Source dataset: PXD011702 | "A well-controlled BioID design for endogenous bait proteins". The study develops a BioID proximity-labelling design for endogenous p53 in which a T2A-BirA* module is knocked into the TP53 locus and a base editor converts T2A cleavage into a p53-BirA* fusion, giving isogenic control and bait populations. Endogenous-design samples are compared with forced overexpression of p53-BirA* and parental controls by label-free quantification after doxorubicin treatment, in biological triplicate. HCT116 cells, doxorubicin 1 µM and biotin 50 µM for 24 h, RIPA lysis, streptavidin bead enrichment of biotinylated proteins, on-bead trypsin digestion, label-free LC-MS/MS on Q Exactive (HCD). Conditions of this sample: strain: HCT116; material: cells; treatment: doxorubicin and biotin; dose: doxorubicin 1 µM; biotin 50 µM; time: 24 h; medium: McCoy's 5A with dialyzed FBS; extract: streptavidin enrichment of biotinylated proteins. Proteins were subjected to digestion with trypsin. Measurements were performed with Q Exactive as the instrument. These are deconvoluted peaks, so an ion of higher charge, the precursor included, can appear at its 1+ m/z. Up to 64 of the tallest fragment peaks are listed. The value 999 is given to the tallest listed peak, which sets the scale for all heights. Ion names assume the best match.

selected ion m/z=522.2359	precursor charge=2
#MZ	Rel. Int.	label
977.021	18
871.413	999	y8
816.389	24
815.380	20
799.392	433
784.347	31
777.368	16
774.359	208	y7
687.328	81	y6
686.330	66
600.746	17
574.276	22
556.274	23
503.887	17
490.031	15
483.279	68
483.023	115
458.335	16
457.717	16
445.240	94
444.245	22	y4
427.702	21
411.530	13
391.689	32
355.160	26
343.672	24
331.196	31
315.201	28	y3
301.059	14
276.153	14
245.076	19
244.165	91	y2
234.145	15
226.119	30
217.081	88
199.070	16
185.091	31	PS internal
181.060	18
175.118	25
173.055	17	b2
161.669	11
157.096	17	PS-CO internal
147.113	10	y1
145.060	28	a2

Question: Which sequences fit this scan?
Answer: GDPSNEEAPK (confidence 0.99)

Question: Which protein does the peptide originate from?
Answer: Death-inducer obliterator 1 (DIDO1, Q9BTC0), residues 5 to 14.

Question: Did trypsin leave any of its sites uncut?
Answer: None present.

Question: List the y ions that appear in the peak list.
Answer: y1, y2, y3, y4, y6, y7 and y8.